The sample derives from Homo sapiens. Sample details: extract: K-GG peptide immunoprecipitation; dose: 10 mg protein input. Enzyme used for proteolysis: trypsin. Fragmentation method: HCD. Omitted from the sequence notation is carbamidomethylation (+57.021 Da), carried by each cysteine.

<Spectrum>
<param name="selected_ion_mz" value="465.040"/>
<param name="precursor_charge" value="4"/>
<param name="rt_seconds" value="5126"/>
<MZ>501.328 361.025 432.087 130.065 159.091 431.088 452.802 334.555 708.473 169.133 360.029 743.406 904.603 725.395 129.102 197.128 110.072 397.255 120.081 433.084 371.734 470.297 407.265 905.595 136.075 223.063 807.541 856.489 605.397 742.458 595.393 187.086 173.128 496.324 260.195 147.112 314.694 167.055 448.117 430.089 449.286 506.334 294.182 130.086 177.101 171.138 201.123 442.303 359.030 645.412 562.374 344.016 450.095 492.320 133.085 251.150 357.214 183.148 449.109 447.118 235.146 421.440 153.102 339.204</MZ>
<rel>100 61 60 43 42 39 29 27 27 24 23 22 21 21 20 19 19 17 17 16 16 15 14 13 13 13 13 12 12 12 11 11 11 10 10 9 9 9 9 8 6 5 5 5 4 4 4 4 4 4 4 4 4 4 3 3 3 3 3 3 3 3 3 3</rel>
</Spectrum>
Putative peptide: KLDLWSLPPVLVVHLK [99%]
Formula: C91H149N21O20; Calculated mass: 1856.1288 Da; From protein: Ubiquitin carboxyl-terminal hydrolase 15 (USP15, Q9Y4E8); Organism: Homo sapiens
Fragment matches: y9++ at 501.33; imm(W) at 159.09; y8++ at 452.80; y9+++ at 334.56; y6 at 708.47; int(PV-CO) at 169.13; b6 at 743.41; y8 at 904.60; b6-H2O at 725.40; y1-H2O at 129.10; int(PV) at 197.13; imm(H) at 110.07; y3 at 397.26; b4 at 470.30; int(LPPV) at 407.27; y7 at 807.54; b7 at 856.49; int(PPVLVV) at 605.40; y13-NH3++ at 742.46; y5 at 595.39; int(SL-CO) at 173.13; y4 at 496.32; y2 at 260.20; y1 at 147.11; int(LVVH) at 449.29; int(PPVLV) at 506.33; int(PPV) at 294.18; y1-NH3 at 130.09; int(SL) at 201.12; a4 at 442.30; int(PVLVVH) at 645.41; int(HL) at 251.15; b3 at 357.21; b3-H2O at 339.20